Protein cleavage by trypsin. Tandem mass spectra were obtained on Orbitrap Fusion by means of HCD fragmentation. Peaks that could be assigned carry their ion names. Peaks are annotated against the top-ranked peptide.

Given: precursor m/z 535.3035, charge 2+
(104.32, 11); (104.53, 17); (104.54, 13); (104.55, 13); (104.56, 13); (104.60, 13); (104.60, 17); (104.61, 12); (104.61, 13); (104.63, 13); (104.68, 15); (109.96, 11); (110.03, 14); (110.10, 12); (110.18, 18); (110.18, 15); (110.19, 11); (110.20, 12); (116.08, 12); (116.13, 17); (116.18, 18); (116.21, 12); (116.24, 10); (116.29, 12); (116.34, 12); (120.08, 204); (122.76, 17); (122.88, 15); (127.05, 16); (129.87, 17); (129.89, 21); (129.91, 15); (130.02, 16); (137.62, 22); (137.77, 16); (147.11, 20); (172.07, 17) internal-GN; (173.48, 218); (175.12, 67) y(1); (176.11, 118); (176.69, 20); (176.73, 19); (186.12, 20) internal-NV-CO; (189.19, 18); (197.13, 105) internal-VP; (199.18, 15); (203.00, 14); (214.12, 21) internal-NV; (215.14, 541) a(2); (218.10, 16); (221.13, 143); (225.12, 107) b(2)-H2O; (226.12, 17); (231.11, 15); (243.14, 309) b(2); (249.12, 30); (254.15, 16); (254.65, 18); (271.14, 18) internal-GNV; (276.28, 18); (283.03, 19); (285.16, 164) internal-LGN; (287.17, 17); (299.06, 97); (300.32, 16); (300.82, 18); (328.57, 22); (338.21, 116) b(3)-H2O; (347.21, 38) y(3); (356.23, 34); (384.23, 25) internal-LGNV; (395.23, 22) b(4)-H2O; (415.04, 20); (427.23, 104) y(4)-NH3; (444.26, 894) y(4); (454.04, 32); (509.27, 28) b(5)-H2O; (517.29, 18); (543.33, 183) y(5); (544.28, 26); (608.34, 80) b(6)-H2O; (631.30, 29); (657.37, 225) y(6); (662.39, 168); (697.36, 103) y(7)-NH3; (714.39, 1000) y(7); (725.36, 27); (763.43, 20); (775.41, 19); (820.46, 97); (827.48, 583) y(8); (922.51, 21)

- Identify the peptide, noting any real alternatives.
  ELLGNVPATR
Conf.: 99%

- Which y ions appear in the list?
  y1, y3, y4, y5, y6, y7 and y8.

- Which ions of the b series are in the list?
  b2.